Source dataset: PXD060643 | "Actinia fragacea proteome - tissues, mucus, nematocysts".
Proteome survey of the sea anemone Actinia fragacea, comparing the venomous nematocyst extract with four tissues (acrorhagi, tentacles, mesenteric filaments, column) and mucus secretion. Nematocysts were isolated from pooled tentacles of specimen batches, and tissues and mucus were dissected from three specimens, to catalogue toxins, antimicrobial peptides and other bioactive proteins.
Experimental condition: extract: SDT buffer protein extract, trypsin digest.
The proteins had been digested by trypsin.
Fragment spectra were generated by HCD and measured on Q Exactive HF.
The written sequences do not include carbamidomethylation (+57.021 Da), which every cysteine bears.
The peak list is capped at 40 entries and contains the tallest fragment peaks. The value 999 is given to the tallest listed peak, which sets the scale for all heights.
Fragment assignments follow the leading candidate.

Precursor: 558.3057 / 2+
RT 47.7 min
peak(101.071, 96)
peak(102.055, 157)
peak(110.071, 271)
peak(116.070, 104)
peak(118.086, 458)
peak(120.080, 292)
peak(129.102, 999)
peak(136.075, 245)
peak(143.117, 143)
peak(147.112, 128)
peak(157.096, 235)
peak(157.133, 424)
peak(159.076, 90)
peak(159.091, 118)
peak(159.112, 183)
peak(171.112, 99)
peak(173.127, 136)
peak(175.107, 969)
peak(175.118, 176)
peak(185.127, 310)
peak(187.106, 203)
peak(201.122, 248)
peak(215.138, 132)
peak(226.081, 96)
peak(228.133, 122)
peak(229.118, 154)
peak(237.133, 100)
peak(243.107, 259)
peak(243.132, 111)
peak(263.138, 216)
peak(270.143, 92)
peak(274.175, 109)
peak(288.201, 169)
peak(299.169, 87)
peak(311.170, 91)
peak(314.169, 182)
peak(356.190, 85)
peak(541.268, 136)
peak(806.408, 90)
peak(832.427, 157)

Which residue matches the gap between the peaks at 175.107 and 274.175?
A residue mass of 99.068, that of valine (V), matches the observed gap of 99.068.

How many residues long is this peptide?
Number of residues: 12.

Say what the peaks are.
immonium Q	101.071
y1	118.086
y2-H2O	157.096
a2	157.133
y2	175.107
b2	185.127
internal GGL	228.133
internal QGG	243.107
y3	274.175
b3	299.169
internal INQ	356.190
b6	541.268

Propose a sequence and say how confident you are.
- AINQGGLTSVGV (0.99)

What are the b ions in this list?
b2, b3 and b6.

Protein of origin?
Proteasome subunit alpha type (LOC116294897, A0A6P8HSN0, Actinia tenebrosa), residues 31 to 42.